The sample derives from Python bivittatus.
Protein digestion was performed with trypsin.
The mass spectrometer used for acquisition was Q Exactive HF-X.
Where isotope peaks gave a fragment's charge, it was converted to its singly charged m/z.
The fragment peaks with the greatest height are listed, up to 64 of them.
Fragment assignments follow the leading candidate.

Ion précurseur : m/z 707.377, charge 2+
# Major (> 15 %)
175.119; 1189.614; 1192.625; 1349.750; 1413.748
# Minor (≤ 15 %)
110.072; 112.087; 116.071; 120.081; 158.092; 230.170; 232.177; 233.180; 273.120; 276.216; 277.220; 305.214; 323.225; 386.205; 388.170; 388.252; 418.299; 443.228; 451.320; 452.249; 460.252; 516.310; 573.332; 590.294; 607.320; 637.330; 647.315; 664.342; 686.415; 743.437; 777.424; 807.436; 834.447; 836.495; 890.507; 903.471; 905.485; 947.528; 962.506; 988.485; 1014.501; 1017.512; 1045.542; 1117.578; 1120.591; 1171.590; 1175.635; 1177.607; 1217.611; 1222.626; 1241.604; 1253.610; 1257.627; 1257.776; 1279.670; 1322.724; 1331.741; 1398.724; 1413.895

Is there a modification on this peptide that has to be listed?
The answer is yes: a TMTpro tag on the N-terminus and oxidation on M1.

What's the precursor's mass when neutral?
The value is 1412.739 Da, the product of (m/z − 1.00728) and 2.

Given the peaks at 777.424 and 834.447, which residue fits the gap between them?
Taking the difference yields 57.023, in agreement with glycine (G), residue mass 57.021.

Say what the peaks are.
175.119 y1
460.252 y4
607.320 y5
664.342 y6
777.424 y7
834.447 y8
905.485 y9
962.506 y10
452.249 b1
637.330 b4
807.436 b6
158.092 y1-NH3
273.120 y2-NH3
386.205 y3-NH3
443.228 y4-NH3
590.294 y5-NH3
647.315 y6-NH3
516.310 b3-CH4SO
573.332 b4-CH4SO
686.415 b5-CH4SO
743.437 b6-CH4SO
890.507 b7-CH4SO
947.528 b8-CH4SO
1175.635 b10-CH4SO
1413.748 precursor
112.087 R-NH3 immonium
120.081 F immonium
305.214 intact tag

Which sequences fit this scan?
[TMTpro]-M[Oxidation]GAGLGFGLDR 99%

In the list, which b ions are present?
b1, b4 and b6.

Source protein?
Heterogeneous nuclear ribonucleoprotein M isoform X1 (HNRNPM, A0A9F2R6X1), residues 394 to 404.

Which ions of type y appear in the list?
y1, y4, y5, y6, y7, y8, y9 and y10.